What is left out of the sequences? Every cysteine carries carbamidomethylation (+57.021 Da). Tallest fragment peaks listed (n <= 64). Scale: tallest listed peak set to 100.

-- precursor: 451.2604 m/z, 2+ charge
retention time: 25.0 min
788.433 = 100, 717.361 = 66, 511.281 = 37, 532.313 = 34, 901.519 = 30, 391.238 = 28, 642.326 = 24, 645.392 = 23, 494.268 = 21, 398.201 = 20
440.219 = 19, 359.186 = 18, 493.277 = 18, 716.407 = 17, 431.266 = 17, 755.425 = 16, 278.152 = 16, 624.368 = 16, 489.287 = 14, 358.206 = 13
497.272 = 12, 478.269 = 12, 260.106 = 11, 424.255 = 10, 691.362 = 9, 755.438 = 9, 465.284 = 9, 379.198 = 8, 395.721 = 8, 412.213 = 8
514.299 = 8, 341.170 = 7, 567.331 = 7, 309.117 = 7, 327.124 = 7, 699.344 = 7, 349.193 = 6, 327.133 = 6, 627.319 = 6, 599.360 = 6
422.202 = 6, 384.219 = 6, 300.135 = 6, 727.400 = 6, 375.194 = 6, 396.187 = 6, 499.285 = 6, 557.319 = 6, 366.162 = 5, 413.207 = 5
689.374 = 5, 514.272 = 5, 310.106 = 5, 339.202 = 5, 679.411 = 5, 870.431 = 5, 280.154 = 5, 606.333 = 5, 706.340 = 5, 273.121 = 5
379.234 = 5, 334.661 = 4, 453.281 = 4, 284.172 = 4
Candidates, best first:
#1 IVT(-18.01)QSIMK - 90%
Modified residues: dehydration on T3 | Calculated monoisotopic mass: 900.5103 Da | Protein: Aerobic-type carbon monoxide dehydrogenase, large subunit CoxL (CCNA_00021, A0A0H3C4A2) | Residues: 474-481 | Taxon: Caulobacter vibrioides | Order not fixed by the main ion series: none
Peak assignments: 788.433 y7 | 511.281 b5 | 901.519 precursor | 391.238 y3 | 494.268 b5-NH3 | 398.201 internal VT(-18.01)QS | 493.277 b5-H2O | 755.425 b7 | 278.152 y2 | 624.368 b6 | 478.269 y4 | 424.255 b4 | 689.374 y6 | 606.333 y5

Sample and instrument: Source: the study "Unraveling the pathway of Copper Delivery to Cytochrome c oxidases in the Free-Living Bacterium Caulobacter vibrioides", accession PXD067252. The specimen is from Caulobacter vibrioides NA1000. Sample details: strain: NA1000; material: whole cells. The peptides result from digestion with trypsin. The measurements were made on timsTOF Pro.